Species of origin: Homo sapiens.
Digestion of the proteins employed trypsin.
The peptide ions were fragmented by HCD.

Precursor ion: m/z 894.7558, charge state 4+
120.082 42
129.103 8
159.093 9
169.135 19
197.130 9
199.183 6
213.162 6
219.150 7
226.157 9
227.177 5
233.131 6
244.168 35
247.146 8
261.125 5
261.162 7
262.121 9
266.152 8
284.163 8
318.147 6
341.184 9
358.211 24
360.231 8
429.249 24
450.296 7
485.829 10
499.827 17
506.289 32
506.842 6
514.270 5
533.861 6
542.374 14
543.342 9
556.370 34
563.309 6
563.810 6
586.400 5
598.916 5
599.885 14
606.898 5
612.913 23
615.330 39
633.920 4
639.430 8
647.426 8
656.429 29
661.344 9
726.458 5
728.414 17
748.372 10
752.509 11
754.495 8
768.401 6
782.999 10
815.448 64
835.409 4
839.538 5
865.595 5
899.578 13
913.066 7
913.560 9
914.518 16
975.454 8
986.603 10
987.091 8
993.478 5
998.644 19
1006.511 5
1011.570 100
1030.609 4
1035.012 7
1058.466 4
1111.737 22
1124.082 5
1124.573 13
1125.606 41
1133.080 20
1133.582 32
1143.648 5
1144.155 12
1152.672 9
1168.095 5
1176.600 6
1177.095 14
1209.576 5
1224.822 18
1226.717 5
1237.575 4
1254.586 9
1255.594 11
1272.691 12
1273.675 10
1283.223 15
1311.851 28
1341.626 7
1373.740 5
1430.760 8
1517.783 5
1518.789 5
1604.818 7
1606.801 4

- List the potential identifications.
  KPTKALLFVLLSPVGPYFSSGTFNPVSLWANPK
Probability: 99%

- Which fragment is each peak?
  244.168: y2
358.211: y3
429.249: y4
615.330: y5
728.414: y6
815.448: y7
914.518: y8
1011.570: y9
506.289: y9(2+)
1125.606: y10
563.309: y10(2+)
1272.691: y11
1373.740: y12
1430.760: y13
1517.783: y14
1604.818: y15
1006.511: y18(2+)
1035.012: y19(2+)
1133.080: y21(2+)
1176.600: y22(2+)
226.157: b2
639.430: b6
752.509: b7
899.578: b8
450.296: b8(2+)
998.644: b9
499.827: b9(2+)
1111.737: b10
556.370: b10(2+)
1224.822: b11
612.913: b11(2+)
1311.851: b12
656.429: b12(2+)
754.495: b14(2+)
782.999: b15(2+)
913.066: b17(2+)
986.603: b18(2+)
1152.672: b22(2+)
1283.223: b24(2+)
129.103: y1-18
341.184: y3-17
1124.082: y21-18(2+)
1124.573: y21-17(2+)
1168.095: y22-17(2+)
219.150: b4-18(2+)
647.426: b12-18(2+)
1143.648: b22-18(2+)
1144.155: b22-17(2+)
169.135: internal PV-28
197.130: internal PV
199.183: internal LL-28
213.162: internal VL
227.177: internal LL
233.131: internal PY-28
247.146: internal FV
261.125: internal PY
261.162: internal LF
262.121: internal FN
266.152: internal SPV-18
284.163: internal SPV
318.147: internal GPY
360.231: internal LFV
514.270: internal PVGPY
661.344: internal PVGPYF
120.082: imm(F)
159.093: imm(W)
563.810: y10(2+) isotope
913.560: b17(2+) isotope
1133.582: y21(2+) isotope
1177.095: y22(2+) isotope
1518.789: y14 isotope

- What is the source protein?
  Branched-chain-amino-acid aminotransferase, cytosolic (BCAT1, P54687), residues 177 to 209.

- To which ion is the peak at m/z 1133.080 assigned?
  m/z 1133.080 is assigned as y21(2+), that is, the last 21 residues (PVGPYFSSGTFNPVSLWANPK), charge 2+.